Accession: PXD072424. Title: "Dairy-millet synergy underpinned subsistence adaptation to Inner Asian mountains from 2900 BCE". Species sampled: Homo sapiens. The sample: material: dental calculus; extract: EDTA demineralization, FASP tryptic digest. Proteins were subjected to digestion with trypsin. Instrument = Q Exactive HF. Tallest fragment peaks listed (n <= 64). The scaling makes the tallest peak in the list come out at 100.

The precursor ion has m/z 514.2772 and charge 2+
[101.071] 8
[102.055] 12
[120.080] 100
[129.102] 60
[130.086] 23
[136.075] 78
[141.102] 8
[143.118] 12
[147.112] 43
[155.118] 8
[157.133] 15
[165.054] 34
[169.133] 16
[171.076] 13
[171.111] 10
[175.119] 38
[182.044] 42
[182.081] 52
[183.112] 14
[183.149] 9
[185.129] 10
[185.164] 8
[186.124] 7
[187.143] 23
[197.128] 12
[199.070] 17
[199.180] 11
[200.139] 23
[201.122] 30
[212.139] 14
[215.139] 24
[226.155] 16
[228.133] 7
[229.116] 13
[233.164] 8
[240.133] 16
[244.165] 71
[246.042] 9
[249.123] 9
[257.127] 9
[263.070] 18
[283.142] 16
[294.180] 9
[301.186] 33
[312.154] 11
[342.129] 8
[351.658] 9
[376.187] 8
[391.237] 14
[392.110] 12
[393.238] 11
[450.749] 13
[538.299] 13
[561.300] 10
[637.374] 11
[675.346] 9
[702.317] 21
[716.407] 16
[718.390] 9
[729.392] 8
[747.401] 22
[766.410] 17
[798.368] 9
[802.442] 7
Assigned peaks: 120.080 immonium F | 136.075 immonium Y | 182.081 y1+ | 201.122 a2+ | 229.116 b2+ | 561.300 b5+ | 729.392 b7-H2O+ | 747.401 b7+
Assignment: LDGKFSVVY
Posterior probability: 0.60
Competing matches: none
Precursor neutral mass: 1026.540 Da